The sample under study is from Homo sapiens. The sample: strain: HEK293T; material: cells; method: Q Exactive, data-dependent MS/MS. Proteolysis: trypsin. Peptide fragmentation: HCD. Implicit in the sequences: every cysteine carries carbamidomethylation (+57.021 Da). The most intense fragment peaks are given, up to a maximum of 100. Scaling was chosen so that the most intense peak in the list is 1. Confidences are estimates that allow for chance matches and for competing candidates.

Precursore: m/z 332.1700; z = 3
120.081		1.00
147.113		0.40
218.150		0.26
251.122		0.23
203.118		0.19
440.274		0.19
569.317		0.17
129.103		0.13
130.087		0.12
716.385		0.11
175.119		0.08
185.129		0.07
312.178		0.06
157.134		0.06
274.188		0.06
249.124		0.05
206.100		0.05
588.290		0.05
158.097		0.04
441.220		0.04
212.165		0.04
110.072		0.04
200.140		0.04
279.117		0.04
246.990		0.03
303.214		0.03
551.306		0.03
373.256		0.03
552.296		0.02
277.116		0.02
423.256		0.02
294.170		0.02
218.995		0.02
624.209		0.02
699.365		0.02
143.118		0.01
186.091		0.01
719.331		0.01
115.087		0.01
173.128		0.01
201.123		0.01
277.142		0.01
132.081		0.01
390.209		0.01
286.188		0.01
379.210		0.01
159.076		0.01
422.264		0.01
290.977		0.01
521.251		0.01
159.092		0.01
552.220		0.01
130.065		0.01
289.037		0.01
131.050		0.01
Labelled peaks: y1 at 147.113 | y2 at 303.214 | y3 at 440.274 | y4 at 569.317 | y5 at 716.385 | b2 at 279.117 | y1-H2O at 129.103 | y1-NH3 at 130.087 | y2-NH3 at 286.188 | y3-H2O at 422.264 | y4-H2O at 551.306 | y4-NH3 at 552.296 | y5-NH3 at 699.365 | a2 at 251.122 | int HR at 294.170 | Imm-H at 110.072 | Imm-F at 120.081
Rank 1: FMFEHRK
Probability: 0.99
Modifications: none | Calculated monoisotopic mass: 993.4855 Da | Intensity explained: 64% | Source protein: RPA-related protein RADX (RADX, Q6NSI4) | Protein positions: 710-716 | Neutral mass: 993.488 Da | Order taken from the database: F1-M2